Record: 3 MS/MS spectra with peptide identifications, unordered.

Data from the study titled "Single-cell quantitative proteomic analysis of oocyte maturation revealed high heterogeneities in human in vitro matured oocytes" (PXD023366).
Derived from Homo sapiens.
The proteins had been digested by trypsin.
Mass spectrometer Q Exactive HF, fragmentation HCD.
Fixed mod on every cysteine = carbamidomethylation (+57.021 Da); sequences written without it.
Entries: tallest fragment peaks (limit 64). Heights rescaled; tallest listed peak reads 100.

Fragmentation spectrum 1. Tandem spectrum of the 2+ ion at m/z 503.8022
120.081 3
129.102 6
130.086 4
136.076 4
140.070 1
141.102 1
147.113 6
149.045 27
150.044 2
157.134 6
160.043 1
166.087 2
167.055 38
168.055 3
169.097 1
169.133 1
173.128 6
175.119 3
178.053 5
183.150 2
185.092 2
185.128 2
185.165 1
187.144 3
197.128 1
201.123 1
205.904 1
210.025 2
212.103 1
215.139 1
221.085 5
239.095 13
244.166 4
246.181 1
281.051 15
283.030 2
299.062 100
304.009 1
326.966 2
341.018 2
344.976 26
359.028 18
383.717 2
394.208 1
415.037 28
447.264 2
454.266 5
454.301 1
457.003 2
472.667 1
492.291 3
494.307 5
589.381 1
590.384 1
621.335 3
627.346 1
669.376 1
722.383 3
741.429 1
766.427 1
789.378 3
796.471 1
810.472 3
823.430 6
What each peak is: 147.113 y1 +K; 244.166 y2 +P; 454.301 y4 +PL; 810.472 y8; 454.266 y9(2+) +P; 197.128 b2 +VP; 129.102 y1-H2O; 130.086 y1-NH3; 169.133 a2
Candidates:
1. VPGEGLPLPK: 0.90
Molecular formula: C47H79N11O13
Calculated mass: 1005.5859 Da
Backbone bonds with an ion: 5 of 9

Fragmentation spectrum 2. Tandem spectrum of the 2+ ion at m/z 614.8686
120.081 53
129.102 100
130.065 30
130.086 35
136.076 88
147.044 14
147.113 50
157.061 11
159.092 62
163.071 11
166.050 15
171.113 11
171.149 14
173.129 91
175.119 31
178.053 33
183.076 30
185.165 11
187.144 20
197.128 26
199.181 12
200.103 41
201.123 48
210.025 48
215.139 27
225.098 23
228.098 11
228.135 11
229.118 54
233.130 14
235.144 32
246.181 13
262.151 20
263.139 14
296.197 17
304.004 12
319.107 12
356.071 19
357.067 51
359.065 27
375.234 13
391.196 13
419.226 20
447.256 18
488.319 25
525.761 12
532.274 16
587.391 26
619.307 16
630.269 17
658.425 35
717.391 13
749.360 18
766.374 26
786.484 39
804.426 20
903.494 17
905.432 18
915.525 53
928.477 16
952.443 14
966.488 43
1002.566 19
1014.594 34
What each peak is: 175.119 y1 +R; 262.151 y2 +S; 375.234 y3 +L; 488.319 y4 +L; 587.391 y5 +V; 658.425 y6 +A; 786.484 y7 +Q; 915.525 y8 +E; 1014.594 y9 +V; 215.139 b2 +LT; 197.128 b2-H2O; 296.197 b3-H2O; 187.144 a2
Candidates:
1. LTVEQAVLLSR: 0.99
Molecular formula: C54H97N15O17
Calculated mass: 1227.7187 Da
Backbone bonds with an ion: 9 of 10
Probable second peptide in the scan: VEVVSPLSSWK [z=2] - 147.113 y1; 229.118 b2; 717.391 y6; 804.426 y7; 903.494 y8; 1002.566 y9

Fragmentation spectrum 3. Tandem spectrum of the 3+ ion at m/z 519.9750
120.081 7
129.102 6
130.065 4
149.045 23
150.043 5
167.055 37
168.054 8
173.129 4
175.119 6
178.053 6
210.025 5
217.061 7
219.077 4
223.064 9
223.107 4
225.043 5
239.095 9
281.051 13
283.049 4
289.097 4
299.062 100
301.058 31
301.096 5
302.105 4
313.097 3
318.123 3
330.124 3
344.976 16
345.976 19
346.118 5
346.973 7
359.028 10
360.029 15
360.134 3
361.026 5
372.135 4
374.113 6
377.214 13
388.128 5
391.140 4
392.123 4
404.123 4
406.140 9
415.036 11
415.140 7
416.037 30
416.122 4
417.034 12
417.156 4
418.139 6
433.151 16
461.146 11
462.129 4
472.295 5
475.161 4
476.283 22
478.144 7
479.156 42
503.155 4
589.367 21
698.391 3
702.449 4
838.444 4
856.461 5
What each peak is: 175.119 y1 +R; 377.214 y3 +TT; 476.283 y4 +V; 589.367 y5 +L; 702.449 y6 +L; 472.295 b4; 698.391 b6 +PE; 856.461 b8 +AS; 838.444 b8-H2O
Candidates:
1. KVMLPEASLLVTTR: 0.90
Molecular formula: C69H124N18O20S
Calculated mass: 1556.8960 Da
Backbone bonds with an ion: 7 of 13